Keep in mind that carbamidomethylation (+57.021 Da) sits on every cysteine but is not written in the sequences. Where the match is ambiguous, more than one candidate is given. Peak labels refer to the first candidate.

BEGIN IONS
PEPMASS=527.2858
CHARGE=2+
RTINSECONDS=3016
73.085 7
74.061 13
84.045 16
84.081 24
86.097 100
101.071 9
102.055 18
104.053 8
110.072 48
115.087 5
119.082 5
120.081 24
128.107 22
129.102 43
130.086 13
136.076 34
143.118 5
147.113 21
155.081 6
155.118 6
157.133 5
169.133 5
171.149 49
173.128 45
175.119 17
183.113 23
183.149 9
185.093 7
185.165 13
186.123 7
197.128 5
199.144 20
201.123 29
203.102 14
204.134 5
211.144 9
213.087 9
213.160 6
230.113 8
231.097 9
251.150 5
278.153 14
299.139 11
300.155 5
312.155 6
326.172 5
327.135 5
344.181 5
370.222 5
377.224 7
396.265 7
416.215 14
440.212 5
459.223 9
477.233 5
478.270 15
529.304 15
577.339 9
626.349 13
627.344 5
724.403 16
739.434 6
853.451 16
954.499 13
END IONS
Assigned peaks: imm T at 74.061; imm E-H2O at 84.045; imm K-NH3 at 84.081; imm E at 102.055; imm M at 104.053; imm F at 120.081; y1-H2O at 129.102; y1-NH3 at 130.086; y1 at 147.113; a2 at 173.128; b2-H2O at 183.113; b2 at 201.123; y2 at 278.153; b3-H2O at 312.155; y3 at 377.224; b4-H2O at 459.223; b4 at 477.233; y4 at 478.270; y5 at 577.339; y6 at 724.403; y7 at 853.451; y8 at 954.499
Shortlist:
#1 VTEFVTVMK: 0.99
Modified residues: none; Formula: C48H80N10O14S; Precursor error: -0.5 ppm; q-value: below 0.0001; Protein: tRNA-2-methylthio-N(6)-dimethylallyladenosine synthase (miaB, Q1D5V7); Order taken from the database: none

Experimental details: Organism of origin: Myxococcus xanthus DK 1622. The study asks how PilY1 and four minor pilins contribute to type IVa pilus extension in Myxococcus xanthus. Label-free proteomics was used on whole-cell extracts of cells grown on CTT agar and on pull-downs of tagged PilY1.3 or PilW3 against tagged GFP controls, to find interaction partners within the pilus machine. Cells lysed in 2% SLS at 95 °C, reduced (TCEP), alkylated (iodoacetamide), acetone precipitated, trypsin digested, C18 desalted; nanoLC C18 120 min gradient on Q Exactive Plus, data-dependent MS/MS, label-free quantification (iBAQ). The sample was digested using trypsin.